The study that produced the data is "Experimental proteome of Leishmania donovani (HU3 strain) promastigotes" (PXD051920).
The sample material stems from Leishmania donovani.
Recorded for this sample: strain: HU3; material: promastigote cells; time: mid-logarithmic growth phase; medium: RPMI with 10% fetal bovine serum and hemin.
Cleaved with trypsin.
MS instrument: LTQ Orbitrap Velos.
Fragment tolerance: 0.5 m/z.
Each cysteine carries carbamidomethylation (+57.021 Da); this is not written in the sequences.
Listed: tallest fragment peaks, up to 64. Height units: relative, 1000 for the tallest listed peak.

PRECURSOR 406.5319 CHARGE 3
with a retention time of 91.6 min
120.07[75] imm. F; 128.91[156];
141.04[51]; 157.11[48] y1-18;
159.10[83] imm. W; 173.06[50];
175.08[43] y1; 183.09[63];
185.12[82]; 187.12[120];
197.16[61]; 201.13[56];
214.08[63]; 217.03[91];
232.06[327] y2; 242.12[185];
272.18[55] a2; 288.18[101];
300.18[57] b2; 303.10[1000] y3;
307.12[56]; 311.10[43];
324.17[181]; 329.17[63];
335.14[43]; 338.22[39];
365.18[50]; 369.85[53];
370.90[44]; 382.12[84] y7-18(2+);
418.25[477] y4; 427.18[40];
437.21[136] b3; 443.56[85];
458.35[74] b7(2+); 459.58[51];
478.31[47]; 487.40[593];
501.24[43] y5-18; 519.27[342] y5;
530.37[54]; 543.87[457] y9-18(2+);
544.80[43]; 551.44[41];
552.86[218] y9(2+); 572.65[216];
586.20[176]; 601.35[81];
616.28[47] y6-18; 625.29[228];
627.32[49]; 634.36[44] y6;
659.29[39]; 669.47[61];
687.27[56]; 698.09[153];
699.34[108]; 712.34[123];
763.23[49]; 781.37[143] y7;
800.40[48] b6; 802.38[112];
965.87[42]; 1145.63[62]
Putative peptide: IWHFDTDAGR (confidence 99%)
PTMs: none; Chemical formula: C55H76N16O16; Precursor error: +9.3 ppm; Matched intensity: 48%; Backbone bonds with an ion: 9 of 9; Residues whose order the peaks leave open: none